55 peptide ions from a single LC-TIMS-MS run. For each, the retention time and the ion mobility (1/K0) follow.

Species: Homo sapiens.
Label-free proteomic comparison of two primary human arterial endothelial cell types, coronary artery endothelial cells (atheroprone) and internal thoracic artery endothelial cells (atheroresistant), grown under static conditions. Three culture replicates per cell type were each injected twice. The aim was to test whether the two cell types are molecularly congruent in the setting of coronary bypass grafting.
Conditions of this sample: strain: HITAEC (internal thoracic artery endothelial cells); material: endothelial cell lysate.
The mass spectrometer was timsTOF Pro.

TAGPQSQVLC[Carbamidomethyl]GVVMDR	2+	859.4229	23.7	1.086
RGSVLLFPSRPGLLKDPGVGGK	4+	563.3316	23.8	0.866
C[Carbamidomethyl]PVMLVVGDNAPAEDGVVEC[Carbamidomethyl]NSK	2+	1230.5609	26.5	1.262
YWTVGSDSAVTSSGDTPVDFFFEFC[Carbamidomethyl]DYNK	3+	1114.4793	46.0	1.094
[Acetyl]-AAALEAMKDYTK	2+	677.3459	8.4	0.961
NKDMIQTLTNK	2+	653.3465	15.2	0.934
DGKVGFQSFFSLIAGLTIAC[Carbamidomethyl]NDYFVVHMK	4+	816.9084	47.1	1.047
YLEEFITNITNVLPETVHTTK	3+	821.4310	40.5	1.065
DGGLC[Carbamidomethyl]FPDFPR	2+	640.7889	30.8	0.920
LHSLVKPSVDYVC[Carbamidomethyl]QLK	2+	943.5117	20.6	1.168
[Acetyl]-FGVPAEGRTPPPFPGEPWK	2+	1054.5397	28.7	1.213
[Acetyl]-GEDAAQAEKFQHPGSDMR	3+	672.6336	15.0	0.921
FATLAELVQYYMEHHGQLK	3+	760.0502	42.5	0.989
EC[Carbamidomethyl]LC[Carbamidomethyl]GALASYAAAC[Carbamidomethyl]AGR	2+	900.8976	28.6	1.088
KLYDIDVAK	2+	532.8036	15.0	0.874
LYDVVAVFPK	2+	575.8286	29.6	0.948
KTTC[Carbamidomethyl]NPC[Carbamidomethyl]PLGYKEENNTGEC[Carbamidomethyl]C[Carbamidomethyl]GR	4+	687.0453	10.5	0.922
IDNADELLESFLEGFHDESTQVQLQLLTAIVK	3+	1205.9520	47.4	1.201
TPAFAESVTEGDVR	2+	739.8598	19.3	1.009
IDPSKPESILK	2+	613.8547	16.6	0.954
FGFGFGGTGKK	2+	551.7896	18.7	0.943
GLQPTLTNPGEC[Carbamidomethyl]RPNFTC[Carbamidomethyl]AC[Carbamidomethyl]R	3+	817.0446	20.7	0.952
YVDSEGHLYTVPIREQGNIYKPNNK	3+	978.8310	19.2	1.066
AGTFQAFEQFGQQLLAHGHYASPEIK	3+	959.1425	38.9	1.100
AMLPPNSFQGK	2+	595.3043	17.4	0.901
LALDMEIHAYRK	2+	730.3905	19.6	1.053
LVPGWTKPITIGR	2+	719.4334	24.2	1.037
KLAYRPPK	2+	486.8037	7.1	0.904
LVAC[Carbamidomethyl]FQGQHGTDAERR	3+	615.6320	10.3	0.890
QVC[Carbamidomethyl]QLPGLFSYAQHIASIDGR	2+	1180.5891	37.5	1.269
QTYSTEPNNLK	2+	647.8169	9.9	0.950
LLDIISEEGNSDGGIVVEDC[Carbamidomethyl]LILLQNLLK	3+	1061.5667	47.2	1.211
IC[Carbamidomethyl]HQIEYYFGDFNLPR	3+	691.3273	32.9	0.884
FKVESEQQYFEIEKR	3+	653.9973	20.2	0.917
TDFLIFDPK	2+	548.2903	31.4	0.889
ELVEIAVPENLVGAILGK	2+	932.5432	46.5	1.164
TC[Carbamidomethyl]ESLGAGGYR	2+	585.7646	10.5	0.863
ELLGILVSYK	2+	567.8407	30.5	0.892
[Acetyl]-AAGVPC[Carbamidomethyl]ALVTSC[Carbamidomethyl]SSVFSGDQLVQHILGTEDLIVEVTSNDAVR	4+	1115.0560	47.3	1.271
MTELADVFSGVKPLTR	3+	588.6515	31.2	0.919
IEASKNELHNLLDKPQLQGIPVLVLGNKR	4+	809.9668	32.1	1.066
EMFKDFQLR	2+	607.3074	22.5	0.936
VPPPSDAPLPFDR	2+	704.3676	23.3	0.985
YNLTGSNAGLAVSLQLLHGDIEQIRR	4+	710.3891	36.8	0.960
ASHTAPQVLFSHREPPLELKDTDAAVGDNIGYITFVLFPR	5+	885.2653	39.8	1.092
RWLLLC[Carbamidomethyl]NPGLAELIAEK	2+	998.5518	38.9	1.196
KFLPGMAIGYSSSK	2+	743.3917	21.5	1.018
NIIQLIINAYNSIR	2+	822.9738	47.2	1.082
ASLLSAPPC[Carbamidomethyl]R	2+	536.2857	15.6	0.857
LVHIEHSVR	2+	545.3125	8.1	0.919
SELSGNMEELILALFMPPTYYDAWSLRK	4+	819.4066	47.2	1.018
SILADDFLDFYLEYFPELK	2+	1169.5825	47.2	1.272
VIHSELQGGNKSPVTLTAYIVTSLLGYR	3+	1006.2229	46.6	1.236
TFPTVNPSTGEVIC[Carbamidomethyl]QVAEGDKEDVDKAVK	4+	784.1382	28.6	1.006
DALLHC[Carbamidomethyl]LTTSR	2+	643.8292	19.0	0.976